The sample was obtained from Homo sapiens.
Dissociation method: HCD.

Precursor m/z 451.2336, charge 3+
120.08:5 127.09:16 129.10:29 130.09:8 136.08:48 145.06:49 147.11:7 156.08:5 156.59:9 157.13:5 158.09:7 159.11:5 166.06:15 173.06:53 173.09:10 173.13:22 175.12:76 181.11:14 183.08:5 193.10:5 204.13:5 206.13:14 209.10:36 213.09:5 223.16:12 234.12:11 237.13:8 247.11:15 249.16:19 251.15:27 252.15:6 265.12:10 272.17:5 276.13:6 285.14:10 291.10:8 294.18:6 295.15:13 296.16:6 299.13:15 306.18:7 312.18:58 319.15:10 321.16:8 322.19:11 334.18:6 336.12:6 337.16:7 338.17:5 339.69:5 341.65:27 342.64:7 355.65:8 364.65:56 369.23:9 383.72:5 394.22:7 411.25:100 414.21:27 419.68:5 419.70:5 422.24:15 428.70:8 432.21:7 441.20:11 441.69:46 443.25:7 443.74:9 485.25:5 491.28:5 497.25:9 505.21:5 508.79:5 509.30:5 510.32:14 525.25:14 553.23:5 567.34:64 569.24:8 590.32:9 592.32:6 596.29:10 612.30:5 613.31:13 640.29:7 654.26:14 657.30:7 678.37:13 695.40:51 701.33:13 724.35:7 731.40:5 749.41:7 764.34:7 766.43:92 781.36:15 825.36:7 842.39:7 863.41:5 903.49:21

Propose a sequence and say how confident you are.
[Carbamyl]-EYLHAQGVVHR
Confidence: 99%

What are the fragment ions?
411.25 y3, 766.43 y7, 175.12 y1, 567.34 y5, 312.18 y2, 173.06 b1, 695.40 y6, 145.06 a1, 136.08 immonium Y, 209.10 int. HA, 251.15 int. LH, 414.21 int. YLH, 903.49 y8, 181.11 int. HA-CO, 510.32 y4, 206.13 y3^2, 295.15 y2-NH3, 678.37 y6-NH3, 223.16 int. LH-CO, 322.19 int. LHA, 156.59 y2^2, 443.74 y8-NH3^2, 590.32 y10^2, 237.13 int. VH, 749.41 y7-NH3, 158.09 y1-NH3, 825.36 b7-NH3, 657.30 b5, 394.22 y3-NH3, 337.16 int. HAQ, 842.39 b7, 336.12 b2, 509.30 y9^2 M+1, 508.79 y9^2, 339.69 y6-NH3^2, 485.25 int. YLHA, 383.72 y7^2